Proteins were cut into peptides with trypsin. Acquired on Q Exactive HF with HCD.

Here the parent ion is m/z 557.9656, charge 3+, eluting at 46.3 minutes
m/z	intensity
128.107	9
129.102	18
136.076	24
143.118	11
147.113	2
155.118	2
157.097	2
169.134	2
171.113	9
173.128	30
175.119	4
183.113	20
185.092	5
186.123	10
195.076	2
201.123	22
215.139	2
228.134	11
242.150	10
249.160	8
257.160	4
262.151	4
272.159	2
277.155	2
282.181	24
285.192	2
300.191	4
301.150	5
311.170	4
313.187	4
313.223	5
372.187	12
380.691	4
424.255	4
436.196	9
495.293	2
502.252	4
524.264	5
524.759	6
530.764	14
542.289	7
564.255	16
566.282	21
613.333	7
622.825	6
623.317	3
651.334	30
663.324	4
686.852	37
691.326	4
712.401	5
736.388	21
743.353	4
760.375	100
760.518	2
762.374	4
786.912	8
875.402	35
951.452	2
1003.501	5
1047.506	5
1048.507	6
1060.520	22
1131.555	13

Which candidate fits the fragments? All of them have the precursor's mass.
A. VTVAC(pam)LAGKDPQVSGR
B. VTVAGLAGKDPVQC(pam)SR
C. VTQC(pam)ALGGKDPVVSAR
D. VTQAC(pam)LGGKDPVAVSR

B.

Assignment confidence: almost certain
What each peak is: 760.38 y6; 686.85 y13++; 875.40 y7; 173.13 a2; 651.33 y12++; 282.18 b3-H2O; 201.12 b2; 1060.52 y9; 736.39 y14++; 566.28 y10++; 183.11 b2-H2O; 564.26 y4; 530.76 y9++; 1131.56 y10; 372.19 internal AGKD; 143.12 internal VA-CO; 228.13 internal VQ; 242.15 internal AGL; 186.12 internal GK; 171.11 internal VA; 436.20 y3; 786.91 y15++; 622.83 y11++; 301.15 internal GKD; 1003.50 y8; 380.69 y6++; 262.15 y2; 663.32 y5; 313.19 internal AGLA; 257.16 internal AGK; 743.35 y6-NH3; 300.19 b3; 502.25 y8++; 175.12 y1; 272.16 internal TVA